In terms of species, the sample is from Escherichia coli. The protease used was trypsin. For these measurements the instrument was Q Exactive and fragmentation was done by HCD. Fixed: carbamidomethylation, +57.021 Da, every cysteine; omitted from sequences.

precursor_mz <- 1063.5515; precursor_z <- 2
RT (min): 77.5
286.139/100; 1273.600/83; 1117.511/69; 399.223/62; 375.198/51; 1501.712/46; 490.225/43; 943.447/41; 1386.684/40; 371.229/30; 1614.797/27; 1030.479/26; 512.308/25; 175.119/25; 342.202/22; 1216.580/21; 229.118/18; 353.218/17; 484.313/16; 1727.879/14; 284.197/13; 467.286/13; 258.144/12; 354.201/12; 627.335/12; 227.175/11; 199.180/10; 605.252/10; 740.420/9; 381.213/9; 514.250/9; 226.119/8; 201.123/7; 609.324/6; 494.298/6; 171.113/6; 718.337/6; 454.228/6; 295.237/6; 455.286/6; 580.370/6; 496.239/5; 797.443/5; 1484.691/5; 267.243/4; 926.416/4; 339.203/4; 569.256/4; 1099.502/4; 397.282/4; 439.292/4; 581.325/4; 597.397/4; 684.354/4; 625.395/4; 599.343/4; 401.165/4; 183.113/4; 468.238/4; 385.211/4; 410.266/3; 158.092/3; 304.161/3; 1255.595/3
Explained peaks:
* 175.12 = y1
* 304.16 = y2
* 375.20 = y3
* 490.23 = y4
* 605.25 = y5
* 718.34 = y6
* 943.45 = y8
* 1030.48 = y9
* 1117.51 = y10
* 1216.58 = y11
* 1273.60 = y12
* 1386.68 = y13
* 1501.71 = y14
* 1614.80 = y15
* 1727.88 = y16
* 229.12 = b2
* 286.14 = b3
* 399.22 = b4
* 512.31 = b5
* 625.40 = b6
* 740.42 = b7
* 158.09 = y1-NH3
* 926.42 = y8-NH3
* 1099.50 = y10-H2O
* 1255.60 = y12-H2O
* 1484.69 = y14-NH3
* 381.21 = b4-H2O
* 494.30 = b5-H2O
* 201.12 = a2
* 258.14 = a3
* 371.23 = a4
* 484.31 = a5
* 597.40 = a6
* 171.11 = internal GI
* 199.18 = internal IL-CO
* 226.12 = internal PQ
* 227.18 = internal IL
* 284.20 = internal GIL
* 339.20 = internal PQL
* 342.20 = internal LLD
* 385.21 = internal DLGV
* 397.28 = internal GILL
* 454.23 = internal PQLD
* 455.29 = internal ILLD
* 569.26 = internal PQLDD
Assignment: IDGILLDLGVSSPQLDDAER
ID confidence: 0.99
Mods: none
Molecular formula: C91H152N24O34
Monoisotopic mass: 2125.0903 Da
Error: -0.9 ppm
Cleavages seen: 17 of 19
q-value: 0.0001
Taxon: Escherichia coli
Neutral mass: 2125.088 Da